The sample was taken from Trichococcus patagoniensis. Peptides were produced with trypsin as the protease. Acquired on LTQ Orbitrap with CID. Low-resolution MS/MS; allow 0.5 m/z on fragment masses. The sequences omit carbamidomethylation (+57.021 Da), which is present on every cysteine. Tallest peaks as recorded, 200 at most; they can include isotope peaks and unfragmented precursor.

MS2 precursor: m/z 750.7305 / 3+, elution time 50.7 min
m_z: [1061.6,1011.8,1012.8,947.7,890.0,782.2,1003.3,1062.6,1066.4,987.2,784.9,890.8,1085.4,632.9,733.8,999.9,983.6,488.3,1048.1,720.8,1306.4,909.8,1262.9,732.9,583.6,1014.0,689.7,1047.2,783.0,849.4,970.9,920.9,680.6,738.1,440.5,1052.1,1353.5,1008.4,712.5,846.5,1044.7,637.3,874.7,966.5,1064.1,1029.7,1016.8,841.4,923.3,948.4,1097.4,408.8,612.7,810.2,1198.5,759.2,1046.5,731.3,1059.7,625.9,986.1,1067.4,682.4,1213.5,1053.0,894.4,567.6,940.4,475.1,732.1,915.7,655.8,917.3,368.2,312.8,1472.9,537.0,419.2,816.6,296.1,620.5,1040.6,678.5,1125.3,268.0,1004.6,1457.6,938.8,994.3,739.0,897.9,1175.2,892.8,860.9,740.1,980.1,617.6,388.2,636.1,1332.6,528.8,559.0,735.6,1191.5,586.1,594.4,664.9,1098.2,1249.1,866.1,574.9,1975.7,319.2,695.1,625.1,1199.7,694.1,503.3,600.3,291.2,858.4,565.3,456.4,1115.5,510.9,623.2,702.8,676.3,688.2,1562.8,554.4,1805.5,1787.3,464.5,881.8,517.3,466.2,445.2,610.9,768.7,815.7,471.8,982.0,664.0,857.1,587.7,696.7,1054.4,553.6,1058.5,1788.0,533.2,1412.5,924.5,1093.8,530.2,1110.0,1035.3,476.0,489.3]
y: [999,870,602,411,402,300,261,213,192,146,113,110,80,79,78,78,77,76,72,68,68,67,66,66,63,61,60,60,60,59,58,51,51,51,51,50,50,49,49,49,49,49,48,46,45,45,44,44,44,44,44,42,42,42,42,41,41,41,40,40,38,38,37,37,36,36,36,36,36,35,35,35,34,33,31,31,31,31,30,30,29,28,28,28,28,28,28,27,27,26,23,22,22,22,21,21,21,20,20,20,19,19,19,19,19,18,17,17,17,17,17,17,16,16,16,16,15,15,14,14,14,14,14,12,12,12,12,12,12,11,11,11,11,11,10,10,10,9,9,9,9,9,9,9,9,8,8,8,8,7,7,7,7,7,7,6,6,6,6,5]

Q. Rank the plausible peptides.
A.
1. KVEDSEGEIARLLQSFETAK	very strong

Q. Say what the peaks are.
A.
mz,ion
682.4,y6
782.2,y14^2
784.9,b14^2
890.0,y16^2
947.7,y17^2
966.5,b17^2
987.2,b9
1003.3,y18-H2O^2 or y18-NH3^2
1011.8,y18^2
1061.6,y19^2

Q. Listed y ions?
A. y6, y14, y16, y17, y18 and y19.